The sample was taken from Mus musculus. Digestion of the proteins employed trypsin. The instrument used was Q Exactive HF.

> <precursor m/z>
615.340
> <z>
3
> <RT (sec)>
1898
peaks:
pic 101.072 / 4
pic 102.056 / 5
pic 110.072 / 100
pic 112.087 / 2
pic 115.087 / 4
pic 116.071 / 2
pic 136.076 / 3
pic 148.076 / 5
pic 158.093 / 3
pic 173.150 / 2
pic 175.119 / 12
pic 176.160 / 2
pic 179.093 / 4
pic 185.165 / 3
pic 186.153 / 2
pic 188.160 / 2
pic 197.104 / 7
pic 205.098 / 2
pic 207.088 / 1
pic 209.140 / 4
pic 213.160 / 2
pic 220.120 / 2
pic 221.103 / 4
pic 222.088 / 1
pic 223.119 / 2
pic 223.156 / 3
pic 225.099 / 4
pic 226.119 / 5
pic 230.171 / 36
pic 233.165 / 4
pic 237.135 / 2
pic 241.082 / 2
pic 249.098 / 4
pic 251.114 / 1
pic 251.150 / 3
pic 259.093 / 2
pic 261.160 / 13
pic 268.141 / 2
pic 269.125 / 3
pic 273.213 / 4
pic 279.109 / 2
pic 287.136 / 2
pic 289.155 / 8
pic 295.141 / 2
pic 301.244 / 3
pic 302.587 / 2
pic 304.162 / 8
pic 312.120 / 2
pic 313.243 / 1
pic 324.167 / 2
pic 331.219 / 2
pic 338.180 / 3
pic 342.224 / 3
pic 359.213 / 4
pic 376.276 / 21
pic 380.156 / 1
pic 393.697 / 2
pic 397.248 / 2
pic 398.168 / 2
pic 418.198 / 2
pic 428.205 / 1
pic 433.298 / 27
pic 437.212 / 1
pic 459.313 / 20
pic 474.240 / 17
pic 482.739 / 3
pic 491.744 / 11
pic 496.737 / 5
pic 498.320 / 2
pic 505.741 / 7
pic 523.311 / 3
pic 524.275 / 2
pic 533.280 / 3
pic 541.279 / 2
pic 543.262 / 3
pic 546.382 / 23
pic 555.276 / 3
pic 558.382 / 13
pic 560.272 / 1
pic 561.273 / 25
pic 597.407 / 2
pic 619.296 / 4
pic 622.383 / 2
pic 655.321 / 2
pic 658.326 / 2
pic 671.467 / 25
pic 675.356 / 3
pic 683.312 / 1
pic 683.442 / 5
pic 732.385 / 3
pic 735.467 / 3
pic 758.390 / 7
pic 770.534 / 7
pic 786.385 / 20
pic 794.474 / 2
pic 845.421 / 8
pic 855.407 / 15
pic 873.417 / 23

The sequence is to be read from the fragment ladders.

The precursor ion (m/z 615.340, charge 3+) has a neutral mass of 1842.998 Da.

Series: y; read from: C-terminus; start: water plus a proton (19.018):
y1 376.276: +357.258 = K(+229.16)
y2 523.311: +147.035 = M(+15.99)
y3 622.383: +99.072 = V
y4 735.467: +113.084 = L/I
Last y ion to whole peptide (MH+): 1108.54 = residues left unassigned

For the b series, read from the N-terminus and start from a proton (1.007):
b1 359.213: +358.206 = E with the terminal +229.16
b2 474.240: +115.027 = D
b3 561.273: +87.033 = S
b4 658.326: +97.053 = P
b5 786.385: +128.059 = Q
b6 873.417: +87.032 = S

Across the two ladders, b 873.417 to the complement of y 735.467: 236.13 = a gap, perhaps H + V

So far the sequence reads (tmt)-EDSPQS[gap 236.13]LVM(ox)K(tmt), with masses in place of the unread parts. Mass does not tell L from I, so L stands for either.

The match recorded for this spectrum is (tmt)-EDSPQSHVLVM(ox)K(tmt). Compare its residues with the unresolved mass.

The gap of 236.13 is HV, calculated 236.127.
Peptide mass: 1842.992 Da (calculated).

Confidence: firm
Fragment annotation: 101.072 imm. Q, 102.056 imm. E, 110.072 imm. H, 230.171 whole tag, 324.167 internal-SHV, 331.219 a(1)+, 359.213 b(1)+, 376.276 y(1)+, 459.313 y(2)-CH4SO+, 474.240 b(2)+, 496.737 b(7)-H2O++, 505.741 b(7)++, 523.311 y(2)+, 533.280 a(3)+, 543.262 b(3)-H2O+, 555.276 b(8)++, 558.382 y(3)-CH4SO+, 561.273 b(3)+, 622.383 y(3)+, 658.326 b(4)+, 671.467 y(4)-CH4SO+, 735.467 y(4)+, 758.390 a(5)+, 770.534 y(5)-CH4SO+, 786.385 b(5)+, 845.421 a(6)+, 855.407 b(6)-H2O+, 873.417 b(6)+